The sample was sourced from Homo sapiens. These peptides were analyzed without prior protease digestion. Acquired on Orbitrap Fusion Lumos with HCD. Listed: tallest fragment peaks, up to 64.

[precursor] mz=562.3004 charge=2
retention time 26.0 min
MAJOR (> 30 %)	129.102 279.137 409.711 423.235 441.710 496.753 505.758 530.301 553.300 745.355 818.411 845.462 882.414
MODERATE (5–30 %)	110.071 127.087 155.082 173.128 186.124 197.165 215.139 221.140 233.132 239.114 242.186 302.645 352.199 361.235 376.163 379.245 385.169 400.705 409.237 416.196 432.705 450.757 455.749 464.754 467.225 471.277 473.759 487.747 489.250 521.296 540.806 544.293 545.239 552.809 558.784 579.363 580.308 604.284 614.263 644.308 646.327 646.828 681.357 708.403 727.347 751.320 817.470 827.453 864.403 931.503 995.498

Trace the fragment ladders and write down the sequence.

With m/z 562.3004 and charge 2+, the precursor has a neutral mass of 1122.586 Da.

Series: y; read from: C-terminus; start: water plus a proton (19.018):
y2 279.137: +260.119 = perhaps L/I + M(+15.99), or P + Y (order unknown)
y3 416.196: +137.059 = H
y4 545.239: +129.043 = E
y5 644.308: +99.069 = V
y6 745.355: +101.047 = T
y7 882.414: +137.059 = H
y8 995.498: +113.084 = L/I
Step from the last y ion to MH+: 128.10 = K

b ladder from the N-terminus, baseline proton = 1.007:
b2 242.186: +241.179 = perhaps K + L/I (order unknown)
b3 379.245: +137.059 = H
b5 579.363: +200.118 = perhaps L/I + S, or T + V (order unknown)
b6 708.403: +129.040 = E
b7 845.462: +137.059 = H
Delta (MH+ - H2O - last b): 260.12 = perhaps L/I + M(+15.99), or P + Y (order unknown)

From these steps alone: KLHTVEH[260.119 Da]. L is written for L/I.

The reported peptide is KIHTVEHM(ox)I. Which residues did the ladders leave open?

The gap of 260.119 is M(ox)I, calculated 260.119.
The peptide's calculated mass is 1122.586 Da.

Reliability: near certain
Peak assignments:
| m/z | ion |
|---|---|
| 279.14 | y2 |
| 416.20 | y3 |
| 545.24 | y4 |
| 644.31 | y5 |
| 745.36 | y6 |
| 882.41 | y7 |
| 441.71 | y7++ |
| 995.50 | y8 |
| 242.19 | b2 |
| 379.25 | b3 |
| 579.36 | b5 |
| 708.40 | b6 |
| 845.46 | b7 |
| 423.24 | b7++ |
| 496.75 | b8++ |
| 215.14 | y2-CH4SO |
| 352.20 | y3-CH4SO |
| 580.31 | y5-CH4SO |
| 681.36 | y6-CH4SO |
| 727.35 | y6-H2O |
| 818.41 | y7-CH4SO |
| 864.40 | y7-H2O |
| 409.71 | y7-CH4SO++ |
| 432.71 | y7-H2O++ |
| 931.50 | y8-CH4SO |
| 489.25 | y8-H2O++ |
| 361.24 | b3-H2O |
| 827.45 | b7-H2O |
| 487.75 | b8-H2O++ |
| 817.47 | a7 |
| 530.30 | p-CH4SO++ |
| 553.30 | p-H2O++ |
| 239.11 | int. HT |
| 467.23 | int. HTVE |
| 110.07 | imm. H |